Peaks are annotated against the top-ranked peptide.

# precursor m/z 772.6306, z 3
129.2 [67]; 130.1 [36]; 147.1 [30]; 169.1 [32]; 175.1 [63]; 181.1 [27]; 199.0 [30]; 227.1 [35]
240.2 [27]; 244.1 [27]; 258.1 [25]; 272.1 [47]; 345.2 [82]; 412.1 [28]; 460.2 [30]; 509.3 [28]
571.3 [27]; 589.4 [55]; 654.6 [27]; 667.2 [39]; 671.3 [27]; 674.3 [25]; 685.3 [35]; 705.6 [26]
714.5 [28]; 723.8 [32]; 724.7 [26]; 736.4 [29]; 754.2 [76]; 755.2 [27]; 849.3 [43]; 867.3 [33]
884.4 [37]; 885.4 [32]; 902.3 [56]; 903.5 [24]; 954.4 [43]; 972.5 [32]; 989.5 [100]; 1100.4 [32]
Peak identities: 175.1 is y_1, 345.2 is y_3, 460.2 is y_4, 589.4 is y_5, 685.3 is b_6, 972.5 is b_9, 1100.4 is b_10, 571.3 is y_5-18, 902.3 is y_8-98, 989.5 is y_9-98, 867.3 is b_8-18, 954.4 is b_9-18, 714.5 is b_13-18^2, 667.2 is b_6-18 or y_12-98^2
Top candidate: EDSTHDSLSQESES(+79.97)DEDGIR (fairly confident); or EDSTHDSLSQES(+79.97)ESDEDGIR (doubtful)
Molecular formula: C86H135N26O47P
Monoisotopic mass: 2314.8711 Da
Intensity explained: 43%
Bonds covered: 7 of 19
Neutral mass: 2314.870 Da
Stretches of unproven order: E1-D6, S7-S9, E11-D15, G18-I19

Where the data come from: Organism of origin: Mus musculus. These spectra were measured on Orbitrap Fusion Lumos. MS2 resolution: low (0.5 m/z tolerance).